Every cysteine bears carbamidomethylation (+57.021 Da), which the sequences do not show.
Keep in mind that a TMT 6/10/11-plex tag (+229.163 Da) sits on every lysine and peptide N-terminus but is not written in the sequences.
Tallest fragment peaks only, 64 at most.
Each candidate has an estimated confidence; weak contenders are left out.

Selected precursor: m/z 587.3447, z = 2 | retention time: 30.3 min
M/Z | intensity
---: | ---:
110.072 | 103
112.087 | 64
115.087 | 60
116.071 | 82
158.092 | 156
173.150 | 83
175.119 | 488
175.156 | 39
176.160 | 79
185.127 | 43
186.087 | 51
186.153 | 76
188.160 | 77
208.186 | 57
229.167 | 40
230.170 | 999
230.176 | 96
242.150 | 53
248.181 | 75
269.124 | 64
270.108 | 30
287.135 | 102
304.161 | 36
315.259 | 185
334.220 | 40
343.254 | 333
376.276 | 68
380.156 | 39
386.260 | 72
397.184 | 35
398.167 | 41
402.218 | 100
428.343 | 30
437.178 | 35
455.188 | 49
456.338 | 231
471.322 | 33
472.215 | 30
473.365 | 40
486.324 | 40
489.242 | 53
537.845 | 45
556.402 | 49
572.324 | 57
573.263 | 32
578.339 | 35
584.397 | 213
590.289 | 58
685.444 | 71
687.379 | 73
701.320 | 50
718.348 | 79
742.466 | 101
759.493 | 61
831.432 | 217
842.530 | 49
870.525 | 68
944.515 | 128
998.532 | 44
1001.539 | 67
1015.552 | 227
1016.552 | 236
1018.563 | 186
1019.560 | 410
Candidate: LLQTGQER
Conf.: confident
PTMs: only the fixed ones | Molecular formula: C47[13C]4H89N14[15N]O16 | Monoisotopic mass: 1172.6716 Da | Mass error: +2.7 ppm | Intensity explained: 54% | Bond coverage: 7 of 7 | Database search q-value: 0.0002 | Source protein: Large ribosomal subunit protein uL29m (MRPL47, Q9HD33) | Residues: 155-162 | Species: Homo sapiens | Observed mass: 1172.675 Da | Order taken from the database: none
Peak annotations:
230.170 whole tag
175.119 y1
343.254 b1
456.338 b2
831.432 y7
584.397 b3
315.259 a1
158.092 y1-NH3
287.135 y2-NH3
742.466 b5
718.348 y6
685.444 b4
870.525 b6
112.087 R-NH3 immonium
590.289 y5
489.242 y4
701.320 y6-NH3
842.530 a6
556.402 a3
304.161 y2
578.339 precursor-H2O++
573.263 y5-NH3
428.343 a2
472.215 y4-NH3

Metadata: The biological material was derived from Homo sapiens. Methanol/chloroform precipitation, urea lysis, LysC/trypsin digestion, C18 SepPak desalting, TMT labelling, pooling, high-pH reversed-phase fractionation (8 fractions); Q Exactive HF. Sample conditions: run type: fraction series; material: cells; fraction: 4. The proteins underwent trypsin digestion. Mass spectrometer: Q Exactive HF. Fragmentation method: HCD.